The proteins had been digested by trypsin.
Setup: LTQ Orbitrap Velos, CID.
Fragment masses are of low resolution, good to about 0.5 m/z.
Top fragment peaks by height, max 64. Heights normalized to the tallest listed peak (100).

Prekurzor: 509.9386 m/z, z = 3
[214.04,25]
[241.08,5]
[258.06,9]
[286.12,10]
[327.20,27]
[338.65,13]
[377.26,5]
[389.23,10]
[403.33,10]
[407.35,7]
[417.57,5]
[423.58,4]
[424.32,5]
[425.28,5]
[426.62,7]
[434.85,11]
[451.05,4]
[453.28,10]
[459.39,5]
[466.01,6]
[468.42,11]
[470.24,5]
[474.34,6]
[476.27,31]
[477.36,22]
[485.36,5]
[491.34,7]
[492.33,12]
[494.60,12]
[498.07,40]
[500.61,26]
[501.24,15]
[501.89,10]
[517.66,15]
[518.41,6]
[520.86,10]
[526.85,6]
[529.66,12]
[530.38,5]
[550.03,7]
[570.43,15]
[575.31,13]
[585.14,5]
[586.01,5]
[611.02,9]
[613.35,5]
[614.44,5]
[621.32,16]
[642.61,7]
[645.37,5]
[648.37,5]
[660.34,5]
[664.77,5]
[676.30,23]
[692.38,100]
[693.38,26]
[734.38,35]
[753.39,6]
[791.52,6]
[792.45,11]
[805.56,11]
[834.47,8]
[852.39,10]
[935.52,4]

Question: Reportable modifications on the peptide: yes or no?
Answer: No modification to report.

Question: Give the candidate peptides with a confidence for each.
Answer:
* QVEIPEGVTVSVDR (prob. 0.99)

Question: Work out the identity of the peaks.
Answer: 389.23 = y3, 476.27 = y4, 575.31 = y5, 676.30 = y6, 338.65 = y6++, 529.66 = y10++, 470.24 = b4, 753.39 = b7, 377.26 = b7++, 852.39 = b8, 526.85 = b10++, 570.43 = b11++, 520.86 = y10-H2O++, 453.28 = b4-NH3, 834.47 = b8-H2O, 935.52 = b9-H2O, 468.42 = b9-H2O++, 611.02 = b12-H2O++

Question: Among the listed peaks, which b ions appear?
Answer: b4, b7, b8, b10 and b11.

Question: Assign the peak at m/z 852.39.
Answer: m/z 852.39 is b8: the first 8 residues (QVEIPEGV), charge 1+.

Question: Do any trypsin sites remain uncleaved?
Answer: There are none.